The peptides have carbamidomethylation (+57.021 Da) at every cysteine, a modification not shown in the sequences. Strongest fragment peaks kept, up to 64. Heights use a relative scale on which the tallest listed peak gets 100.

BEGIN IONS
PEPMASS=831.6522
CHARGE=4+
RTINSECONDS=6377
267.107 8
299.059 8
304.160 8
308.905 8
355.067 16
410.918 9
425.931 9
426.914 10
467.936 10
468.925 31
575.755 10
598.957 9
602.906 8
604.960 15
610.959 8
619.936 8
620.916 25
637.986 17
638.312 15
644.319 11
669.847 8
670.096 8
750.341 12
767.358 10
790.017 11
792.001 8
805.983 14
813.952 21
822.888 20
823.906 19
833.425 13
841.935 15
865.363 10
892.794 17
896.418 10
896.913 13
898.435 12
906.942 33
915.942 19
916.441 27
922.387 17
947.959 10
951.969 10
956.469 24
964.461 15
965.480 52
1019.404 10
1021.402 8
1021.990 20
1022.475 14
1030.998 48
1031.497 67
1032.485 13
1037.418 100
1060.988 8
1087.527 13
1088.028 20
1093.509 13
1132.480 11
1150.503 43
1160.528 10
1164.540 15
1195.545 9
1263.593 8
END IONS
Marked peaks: 750.341 y6 | 865.363 y7 | 922.387 y8 | 1037.418 y9 | 1150.503 y10 | 575.755 y10(2+) | 1263.593 y11 | 267.107 b2 | 767.358 b16(2+) | 823.906 b17(2+) | 915.942 b19(2+) | 610.959 b19(3+) | 965.480 b20(2+) | 1030.998 b21(2+) | 1087.527 b22(2+) | 1019.404 y9-H2O | 1132.480 y10-H2O | 906.942 b19-H2O(2+) | 956.469 b20-H2O(2+) | 1021.990 b21-H2O(2+) | 1022.475 b21-NH3(2+) | 916.441 b19(2+)+i | 1031.497 b21(2+)+i | 1088.028 b22(2+)+i
Sequence: EHGSQAGGKGRPNAADLPSVMLLN[Deamidated]GDCSENLK
Estimated probability: 90%
PTMs: deamidation on N24
Chemical formula: C136H223N43O50S2
Calculated monoisotopic mass: 3322.5670 Da
Error: +3.8 ppm
Intensity explained: 55%
Cleavages seen: 11 of 31
Protein match: Clustered mitochondria protein homolog (Cluh, A0A0R4J140)
Protein's organism: Mus musculus

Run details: Species listed for the study: Homo sapiens and Mus musculus. The protease used was trypsin. The instrument used was Q Exactive.